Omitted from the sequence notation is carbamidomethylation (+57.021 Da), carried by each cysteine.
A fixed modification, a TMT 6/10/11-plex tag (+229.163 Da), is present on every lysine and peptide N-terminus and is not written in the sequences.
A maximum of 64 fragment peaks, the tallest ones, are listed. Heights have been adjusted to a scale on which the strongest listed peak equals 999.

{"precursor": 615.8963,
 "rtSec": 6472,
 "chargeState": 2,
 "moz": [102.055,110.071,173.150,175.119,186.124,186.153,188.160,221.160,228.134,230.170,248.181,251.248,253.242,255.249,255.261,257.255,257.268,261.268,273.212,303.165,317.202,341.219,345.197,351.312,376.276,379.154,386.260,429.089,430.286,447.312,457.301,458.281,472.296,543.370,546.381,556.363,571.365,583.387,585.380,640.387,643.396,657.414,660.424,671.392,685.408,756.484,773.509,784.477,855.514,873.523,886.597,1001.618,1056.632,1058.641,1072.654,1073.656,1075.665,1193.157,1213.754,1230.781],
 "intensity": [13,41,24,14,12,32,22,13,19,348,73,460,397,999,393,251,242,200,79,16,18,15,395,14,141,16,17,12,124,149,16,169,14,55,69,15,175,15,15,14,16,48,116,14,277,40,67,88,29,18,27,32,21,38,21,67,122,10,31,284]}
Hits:
  DLLNVAK 99%
Mods: only the fixed ones | Formula: C50[13C]8H101N11[15N]2O15 | Theoretical neutral mass: 1229.7749 Da | Precursor error: +2.5 ppm | Intensity explained: 41% | Bonds covered: 6 of 6 | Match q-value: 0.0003 | Protein match: rRNA 2'-O-methyltransferase fibrillarin (A0A3Q2D3R7) | Position in protein: 193-199 | Measured neutral mass: 1229.778 Da | Residues the ladder does not order: none
Peak assignments: 345.197 b1, 230.170 intact tag, 1230.781 precursor, 685.408 b4, 571.365 b3, 458.281 b2, 447.312 y2, 376.276 y1, 430.286 a2, 660.424 y4, 784.477 b5, 546.381 y3, 773.509 y5, 543.370 a3, 657.414 a4, 756.484 y5-NH3, 855.514 b6, 886.597 y6, 317.202 a1, 643.396 y4-NH3, 341.219 internal LLN

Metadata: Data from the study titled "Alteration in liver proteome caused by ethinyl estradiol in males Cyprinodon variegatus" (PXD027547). Species: Cyprinodon variegatus. Recorded for this sample: run type: fraction series; material: liver; sex: male; TMT mix: 5 ethinyl estradiol 100 ng/L pools and 5 solvent control (DMSO) pools; time: 7 days exposure. Digestion was done with trypsin. The measurements were made on LTQ Orbitrap Elite.